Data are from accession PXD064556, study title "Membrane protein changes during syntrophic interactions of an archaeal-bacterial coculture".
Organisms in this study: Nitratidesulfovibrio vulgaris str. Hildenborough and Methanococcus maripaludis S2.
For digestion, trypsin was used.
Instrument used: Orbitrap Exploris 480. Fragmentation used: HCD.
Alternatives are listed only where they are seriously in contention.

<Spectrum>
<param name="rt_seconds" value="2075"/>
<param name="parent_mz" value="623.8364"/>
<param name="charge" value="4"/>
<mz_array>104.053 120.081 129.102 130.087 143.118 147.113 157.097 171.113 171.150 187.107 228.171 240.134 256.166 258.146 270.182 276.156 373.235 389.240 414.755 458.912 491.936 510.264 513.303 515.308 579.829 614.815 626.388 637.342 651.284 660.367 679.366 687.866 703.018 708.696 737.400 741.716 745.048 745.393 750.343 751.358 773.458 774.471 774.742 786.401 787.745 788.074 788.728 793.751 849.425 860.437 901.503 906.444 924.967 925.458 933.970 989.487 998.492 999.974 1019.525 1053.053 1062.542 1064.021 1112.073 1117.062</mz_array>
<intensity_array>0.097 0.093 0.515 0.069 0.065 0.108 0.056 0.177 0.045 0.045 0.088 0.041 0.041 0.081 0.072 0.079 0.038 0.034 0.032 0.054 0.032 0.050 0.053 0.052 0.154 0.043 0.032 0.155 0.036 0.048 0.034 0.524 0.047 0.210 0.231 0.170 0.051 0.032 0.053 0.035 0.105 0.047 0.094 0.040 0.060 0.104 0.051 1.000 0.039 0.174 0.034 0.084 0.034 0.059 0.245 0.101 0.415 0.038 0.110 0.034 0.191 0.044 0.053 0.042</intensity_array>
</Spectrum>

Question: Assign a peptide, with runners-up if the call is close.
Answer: IGVVKEFMDVTDEKIRNEIEK (near certain)

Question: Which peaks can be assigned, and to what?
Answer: {"793.75": "y(20)^3+", "687.87": "y(11)^2+", "129.10": "y(1)-H2O", "998.49": "y(16)^2+", "933.97": "y(15)^2+", "737.40": "y(12)^2+", "708.70": "y(17)^3+", "1062.54": "y(17)^2+", "171.11": "b(2)", "860.44": "y(14)^2+", "741.72": "y(18)^3+", "637.34": "y(10)^2+", "579.83": "y(9)^2+", "1019.53": "b(9)", "147.11": "y(1)", "773.46": "b(7)", "989.49": "y(16)-H2O^2+", "104.05": "Imm-M", "774.74": "y(19)^3+", "120.08": "Imm-F", "228.17": "int. VK", "258.15": "y(2)-H2O", "276.16": "y(2)", "270.18": "b(3)", "130.09": "y(1)-NH3", "143.12": "a(2)", "925.46": "y(15)-NH3^2+", "157.10": "int. GV", "458.91": "y(11)^3+", "1112.07": "y(18)^2+", "515.31": "y(8)^2+", "510.26": "b(9)^2+", "256.17": "int. GVV", "786.40": "y(13)-NH3^2+", "389.24": "y(3)", "924.97": "y(15)-H2O^2+", "491.94": "y(12)^3+", "626.39": "b(6)"}

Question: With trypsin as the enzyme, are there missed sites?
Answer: 3 in total, after K5, K14 and R16.

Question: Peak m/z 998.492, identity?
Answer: The ion at m/z 998.492 is y(16)^2+, corresponding to the last 16 residues (EFMDVTDEKIRNEIEK), charge 2+.